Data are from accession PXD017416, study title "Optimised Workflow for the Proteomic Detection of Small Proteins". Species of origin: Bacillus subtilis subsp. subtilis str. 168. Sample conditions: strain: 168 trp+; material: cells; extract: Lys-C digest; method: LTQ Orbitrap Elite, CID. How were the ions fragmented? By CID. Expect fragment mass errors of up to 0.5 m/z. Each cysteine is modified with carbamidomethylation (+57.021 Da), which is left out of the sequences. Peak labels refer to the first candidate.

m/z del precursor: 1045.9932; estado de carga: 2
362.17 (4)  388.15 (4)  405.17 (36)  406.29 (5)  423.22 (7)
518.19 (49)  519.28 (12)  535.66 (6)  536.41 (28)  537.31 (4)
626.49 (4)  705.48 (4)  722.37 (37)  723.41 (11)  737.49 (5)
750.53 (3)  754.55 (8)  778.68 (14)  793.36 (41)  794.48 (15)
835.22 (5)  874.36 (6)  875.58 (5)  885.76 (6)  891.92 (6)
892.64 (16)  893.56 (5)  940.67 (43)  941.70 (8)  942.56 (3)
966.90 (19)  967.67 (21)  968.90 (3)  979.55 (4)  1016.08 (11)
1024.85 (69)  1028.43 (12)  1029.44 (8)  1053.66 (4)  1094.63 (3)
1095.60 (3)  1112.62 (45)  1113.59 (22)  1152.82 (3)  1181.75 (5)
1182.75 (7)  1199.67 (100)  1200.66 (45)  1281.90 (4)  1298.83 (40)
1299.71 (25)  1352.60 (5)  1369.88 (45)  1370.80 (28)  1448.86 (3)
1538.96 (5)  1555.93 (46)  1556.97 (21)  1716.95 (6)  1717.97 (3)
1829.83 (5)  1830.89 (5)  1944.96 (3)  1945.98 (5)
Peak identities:
y5: 626.49
y6: 754.55
y8: 940.67
y10: 1112.62
y11: 1199.67
y12: 1298.83
y13: 1369.88
y14: 1555.93
y14(2+): 778.68
y15(2+): 835.22
y16(2+): 885.76
y17(2+): 966.90
b3: 423.22
b4: 536.41
b5: 722.37
b6: 793.36
b7: 892.64
b8: 979.55
b15: 1716.95
b16: 1829.83
b17: 1944.96
y6-NH3: 737.49
y10-H2O: 1094.63
y11-H2O: 1181.75
y11-NH3: 1182.75
y12-NH3: 1281.90
y14-NH3: 1538.96
b3-H2O: 405.17
b4-H2O: 518.19
b5-NH3: 705.48
b13-NH3: 1448.86
b3-H2O+i: 406.29
b4-H2O+i: 519.28
b4+i: 537.31
b5+i: 723.41
b6+i: 794.48
b7+i: 893.56
y8+i: 941.70
y10+i: 1113.59
y11+i: 1200.66
y12+i: 1299.71
y13+i: 1370.80
y14+i: 1556.97
b15+i: 1717.97
b16+i: 1830.89
Putative peptide: [+43.0058]-DYTIWAVSGDSVQNHIDK - good, 85%
Modifications: carbamylation on the N-terminus
Calculated mass: 2089.9705 Da
Error: +0.6 ppm
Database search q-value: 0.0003
From protein: Lichenan-specific phosphotransferase enzyme IIB component (licB, P46318)
Protein positions: 30-47
Precursor neutral mass: 2089.972 Da
Order not shown by the fragments: G9-D10, S11-V12, N14-H15